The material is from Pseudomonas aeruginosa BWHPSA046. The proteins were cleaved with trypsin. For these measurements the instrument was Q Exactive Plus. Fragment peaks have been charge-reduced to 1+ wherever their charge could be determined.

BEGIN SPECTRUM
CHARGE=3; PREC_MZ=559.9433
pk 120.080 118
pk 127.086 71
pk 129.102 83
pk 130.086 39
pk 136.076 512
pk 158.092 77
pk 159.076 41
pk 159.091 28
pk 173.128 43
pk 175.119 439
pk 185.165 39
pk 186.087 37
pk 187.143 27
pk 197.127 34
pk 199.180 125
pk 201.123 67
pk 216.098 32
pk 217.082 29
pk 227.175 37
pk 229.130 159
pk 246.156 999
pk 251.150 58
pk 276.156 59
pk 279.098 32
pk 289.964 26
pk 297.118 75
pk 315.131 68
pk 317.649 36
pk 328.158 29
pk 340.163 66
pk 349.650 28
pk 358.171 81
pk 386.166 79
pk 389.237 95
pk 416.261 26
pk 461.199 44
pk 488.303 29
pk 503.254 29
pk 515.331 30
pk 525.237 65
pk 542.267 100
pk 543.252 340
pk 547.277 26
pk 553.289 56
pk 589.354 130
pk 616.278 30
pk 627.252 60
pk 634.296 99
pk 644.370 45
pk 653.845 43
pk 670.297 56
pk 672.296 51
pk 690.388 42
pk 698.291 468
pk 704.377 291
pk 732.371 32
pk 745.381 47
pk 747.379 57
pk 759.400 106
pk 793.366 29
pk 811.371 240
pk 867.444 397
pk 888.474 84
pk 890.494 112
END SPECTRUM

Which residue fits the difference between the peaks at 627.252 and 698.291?
The difference is 71.039, which corresponds to alanine (A), residue mass 71.037.

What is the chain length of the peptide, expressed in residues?
Peptide length = 15 residues.

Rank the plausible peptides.
LHGM(+15.99)GDALYDTVIEK [99%]

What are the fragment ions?
129.102 is y1-H2O, 130.086 is y1-NH3, 136.076 is immonium Y, 251.150 is b2, 276.156 is y2, 349.650 is b7++, 389.237 is y3, 488.303 is y4, 589.354 is y5, 627.252 is b6, 634.296 is b7-CH4SO, 670.297 is a7, 698.291 is b7, 704.377 is y6, 747.379 is b8-CH4SO, 793.366 is b8-H2O, 811.371 is b8, 867.444 is y7

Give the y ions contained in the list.
y2, y3, y4, y5, y6 and y7.

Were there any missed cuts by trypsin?
No site was missed.